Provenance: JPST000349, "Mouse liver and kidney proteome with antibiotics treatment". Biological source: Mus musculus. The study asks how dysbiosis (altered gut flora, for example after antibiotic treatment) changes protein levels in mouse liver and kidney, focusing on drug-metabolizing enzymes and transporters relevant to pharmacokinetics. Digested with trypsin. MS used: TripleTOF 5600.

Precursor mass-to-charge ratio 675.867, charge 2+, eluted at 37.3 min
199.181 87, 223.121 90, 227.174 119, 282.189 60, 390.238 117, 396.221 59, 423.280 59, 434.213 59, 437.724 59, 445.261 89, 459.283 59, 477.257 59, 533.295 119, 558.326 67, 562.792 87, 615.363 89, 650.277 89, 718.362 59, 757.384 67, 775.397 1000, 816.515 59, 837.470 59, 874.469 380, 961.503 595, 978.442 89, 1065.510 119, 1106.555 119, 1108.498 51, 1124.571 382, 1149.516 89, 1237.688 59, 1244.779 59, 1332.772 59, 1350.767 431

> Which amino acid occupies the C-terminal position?
It is lysine (K).

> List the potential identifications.
LLYSVGANVSAEK
Confidence: confident
Other possibilities: none in contention

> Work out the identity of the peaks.
199.181 -> a2; 227.174 -> b2; 390.238 -> b3; 533.295 -> y5; 558.326 -> b5-H2O; 562.792 -> y11^2; 718.362 -> y7; 757.384 -> y8-H2O; 775.397 -> y8; 874.469 -> y9; 961.503 -> y10; 1106.555 -> y11-H2O; 1124.571 -> y11

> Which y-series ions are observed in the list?
y5, y7, y8, y9, y10 and y11.